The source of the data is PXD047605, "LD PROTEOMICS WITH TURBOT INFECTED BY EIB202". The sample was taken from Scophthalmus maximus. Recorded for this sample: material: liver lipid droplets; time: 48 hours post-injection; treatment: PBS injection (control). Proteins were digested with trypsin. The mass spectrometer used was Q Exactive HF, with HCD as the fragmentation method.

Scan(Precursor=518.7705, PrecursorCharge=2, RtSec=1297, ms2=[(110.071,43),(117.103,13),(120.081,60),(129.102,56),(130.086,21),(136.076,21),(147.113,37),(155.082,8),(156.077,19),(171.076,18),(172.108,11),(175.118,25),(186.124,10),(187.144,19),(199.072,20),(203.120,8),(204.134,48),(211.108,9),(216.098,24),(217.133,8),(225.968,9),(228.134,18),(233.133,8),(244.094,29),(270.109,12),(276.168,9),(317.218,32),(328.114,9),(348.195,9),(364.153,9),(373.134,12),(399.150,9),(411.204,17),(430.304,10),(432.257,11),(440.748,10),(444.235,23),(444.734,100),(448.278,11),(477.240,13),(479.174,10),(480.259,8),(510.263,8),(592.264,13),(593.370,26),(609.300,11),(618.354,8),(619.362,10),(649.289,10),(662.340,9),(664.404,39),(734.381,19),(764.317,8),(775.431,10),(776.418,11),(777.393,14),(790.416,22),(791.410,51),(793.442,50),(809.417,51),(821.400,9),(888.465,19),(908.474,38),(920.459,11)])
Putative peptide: [+57.0215]-ADEAYLIGK, 0.85
Formula: C46H73N11O16 | Precursor mass error: +2.7 ppm | Share of listed intensity explained: 38% | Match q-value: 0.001 | Observed mass: 1035.526 Da | Residues whose order the peaks leave open: none
What each peak is:
129.102: y1-H2O
793.442: y7
204.134: y2
664.404: y6
908.474: y8
147.113: y1
317.218: y3
244.094: b2
593.370: y5
216.098: a2
136.076: imm. Y
130.086: y1-NH3
373.134: b3
776.418: y7-NH3
186.124: y2-H2O
430.304: y4
775.431: y7-H2O
479.174: DEAY internal
364.153: EAY internal
510.263: precursor-NH3++